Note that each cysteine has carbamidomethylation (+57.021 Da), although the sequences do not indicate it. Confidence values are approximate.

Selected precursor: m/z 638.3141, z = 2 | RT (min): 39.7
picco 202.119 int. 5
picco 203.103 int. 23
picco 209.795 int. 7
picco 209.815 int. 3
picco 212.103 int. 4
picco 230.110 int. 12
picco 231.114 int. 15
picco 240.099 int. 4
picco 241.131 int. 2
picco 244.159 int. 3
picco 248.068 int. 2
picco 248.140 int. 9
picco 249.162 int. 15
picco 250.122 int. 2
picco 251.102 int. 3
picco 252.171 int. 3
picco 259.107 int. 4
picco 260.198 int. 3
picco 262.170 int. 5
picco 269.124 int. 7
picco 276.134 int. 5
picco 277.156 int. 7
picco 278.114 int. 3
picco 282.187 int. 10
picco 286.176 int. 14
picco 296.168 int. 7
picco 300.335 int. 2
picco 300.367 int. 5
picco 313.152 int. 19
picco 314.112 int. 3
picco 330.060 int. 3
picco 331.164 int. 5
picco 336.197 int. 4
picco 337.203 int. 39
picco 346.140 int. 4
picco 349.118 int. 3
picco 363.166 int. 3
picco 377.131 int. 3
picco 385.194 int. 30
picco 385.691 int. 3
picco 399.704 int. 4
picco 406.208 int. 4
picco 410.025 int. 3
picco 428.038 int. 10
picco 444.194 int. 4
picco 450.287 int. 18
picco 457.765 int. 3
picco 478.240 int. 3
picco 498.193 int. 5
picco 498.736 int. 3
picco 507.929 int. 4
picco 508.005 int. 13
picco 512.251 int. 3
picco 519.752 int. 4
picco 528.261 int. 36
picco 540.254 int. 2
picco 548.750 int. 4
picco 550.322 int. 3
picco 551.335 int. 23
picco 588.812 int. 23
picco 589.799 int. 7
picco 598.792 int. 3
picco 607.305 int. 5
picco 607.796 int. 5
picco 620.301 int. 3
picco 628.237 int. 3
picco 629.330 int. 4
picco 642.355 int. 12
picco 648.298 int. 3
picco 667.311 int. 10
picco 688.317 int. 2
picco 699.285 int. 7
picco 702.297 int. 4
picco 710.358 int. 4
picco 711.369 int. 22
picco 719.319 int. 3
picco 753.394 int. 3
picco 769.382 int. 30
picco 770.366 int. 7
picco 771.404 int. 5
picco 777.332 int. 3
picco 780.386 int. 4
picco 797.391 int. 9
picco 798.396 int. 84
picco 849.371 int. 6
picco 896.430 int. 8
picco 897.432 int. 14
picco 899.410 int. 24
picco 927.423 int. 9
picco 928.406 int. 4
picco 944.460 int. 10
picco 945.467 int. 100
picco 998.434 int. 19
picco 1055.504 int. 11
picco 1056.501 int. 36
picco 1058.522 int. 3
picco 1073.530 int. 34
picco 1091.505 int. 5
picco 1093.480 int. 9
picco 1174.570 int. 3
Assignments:
- y3, 337.20
- y4, 450.29
- y5, 551.34
- y6, 711.37
- y7, 798.40
- y7^2+, 399.70
- y8, 945.47
- y9, 1073.53
- y10, 1174.57
- b2, 203.10
- b3, 331.16
- y2-H2O, 262.17
- y7-H2O, 780.39
- y9-H2O, 1055.50
- y9-NH3, 1056.50
- y9-H2O^2+, 528.26
- b3-H2O, 313.15
- internal-SC, 248.07
- internal-QF-CO, 248.14
- internal-QF, 276.13
- internal-SCT, 349.12
- internal-QFS, 363.17
Assignment: TTQFSCTLGEK[+4.0251] - 99%
PTMs: a SILAC label on K11 | Monoisotopic mass: 1274.6115 Da | Precursor error: +1.7 ppm | Intensity explained: 48% | Bonds covered: 8 of 10 | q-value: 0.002 | Source protein: Fatty acid-binding protein 5 (FABP5, Q01469) | Protein positions: 62-72 | Organism: Homo sapiens | Precursor neutral mass: 1274.614 Da | Order taken from the database: G9-K11

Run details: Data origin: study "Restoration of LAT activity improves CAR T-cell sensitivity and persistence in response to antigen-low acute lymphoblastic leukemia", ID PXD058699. The origin of the sample is Homo sapiens. Experimental condition: strain: Jurkat (CD22BBz CAR clone) co-incubated with NALM6; material: cells; time: 15 min co-incubation; extract: phosphopeptides (TiO2 and Fe-NTA enrichment); fraction: high pH fraction 6. Digested with trypsin. MS2 spectra: HCD, acquired on Q Exactive HF-X.